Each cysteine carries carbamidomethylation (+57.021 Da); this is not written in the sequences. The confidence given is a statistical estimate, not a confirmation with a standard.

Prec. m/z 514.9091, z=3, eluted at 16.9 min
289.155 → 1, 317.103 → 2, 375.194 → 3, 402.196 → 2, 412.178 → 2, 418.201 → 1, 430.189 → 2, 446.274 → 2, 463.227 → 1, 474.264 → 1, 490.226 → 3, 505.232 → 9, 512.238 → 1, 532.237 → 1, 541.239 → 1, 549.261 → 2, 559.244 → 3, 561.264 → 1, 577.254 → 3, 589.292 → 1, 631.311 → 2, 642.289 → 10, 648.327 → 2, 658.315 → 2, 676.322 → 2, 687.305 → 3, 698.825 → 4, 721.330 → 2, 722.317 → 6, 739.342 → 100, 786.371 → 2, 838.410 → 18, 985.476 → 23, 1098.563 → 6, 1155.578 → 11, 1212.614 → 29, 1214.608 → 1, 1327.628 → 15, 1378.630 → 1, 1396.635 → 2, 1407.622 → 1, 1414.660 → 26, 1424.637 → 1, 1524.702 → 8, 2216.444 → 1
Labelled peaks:
  418.201 y3
  505.232 y4
  642.289 y5
  687.305 b8-H2O
  698.825 y13-H2O(2+)
  721.330 y6-H2O
  722.317 y6-NH3
  739.342 y6
  786.371 b9-H2O
  838.410 y7
  985.476 y8
  1098.563 y9
  1155.578 y10
  1327.628 y12
  1414.660 y13
Assignment: GASDGGLFVPHSENR (confidence 0.99)
PTMs: none; Molecular formula: C65H99N21O23; Cleavages seen: 10 of 14; Organism: Periconia digitata

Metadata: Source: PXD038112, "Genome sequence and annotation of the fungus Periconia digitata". Organism(s): Periconia digitata. The sample: strain: Y3 (CNCM I-4278); material: mycelium. Proteins were digested with trypsin. Instrument used: timsTOF Pro.